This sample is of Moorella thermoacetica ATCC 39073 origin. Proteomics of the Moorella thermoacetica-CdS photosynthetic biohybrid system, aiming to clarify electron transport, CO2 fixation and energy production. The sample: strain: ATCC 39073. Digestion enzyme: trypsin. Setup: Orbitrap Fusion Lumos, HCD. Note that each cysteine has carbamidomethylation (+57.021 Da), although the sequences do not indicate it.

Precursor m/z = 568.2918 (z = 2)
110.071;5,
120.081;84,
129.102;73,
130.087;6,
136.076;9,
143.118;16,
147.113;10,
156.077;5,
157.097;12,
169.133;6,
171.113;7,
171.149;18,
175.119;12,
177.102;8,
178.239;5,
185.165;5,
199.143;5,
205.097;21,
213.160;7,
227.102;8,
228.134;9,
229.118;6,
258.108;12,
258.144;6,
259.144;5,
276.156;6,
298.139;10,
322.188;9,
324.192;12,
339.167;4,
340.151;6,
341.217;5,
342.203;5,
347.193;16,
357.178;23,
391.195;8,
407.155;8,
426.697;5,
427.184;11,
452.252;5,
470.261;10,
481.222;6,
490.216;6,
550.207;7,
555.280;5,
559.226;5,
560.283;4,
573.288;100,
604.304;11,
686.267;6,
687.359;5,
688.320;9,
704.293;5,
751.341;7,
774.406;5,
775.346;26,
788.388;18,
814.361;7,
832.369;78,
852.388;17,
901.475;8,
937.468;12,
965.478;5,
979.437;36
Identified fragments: a2 143.118 | b2 171.113 | y1 175.119 | y3 391.195 | y7++ 426.697 | y5 604.304 | y6 751.341 | y7-CH4SO 788.388 | y7 852.388 | y8-CH4SO 901.475 | y8 965.478
Top candidate: GIITM[Oxidation]NVTDR, strong
PTMs: oxidation on M5; Elemental formula: C46H82N14O17S; Precursor mass error: -1.1 ppm; Intensity explained: 13%; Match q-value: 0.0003; Observed mass: 1134.569 Da; Order taken from the database: G1-I2, N6-V7, T8-D9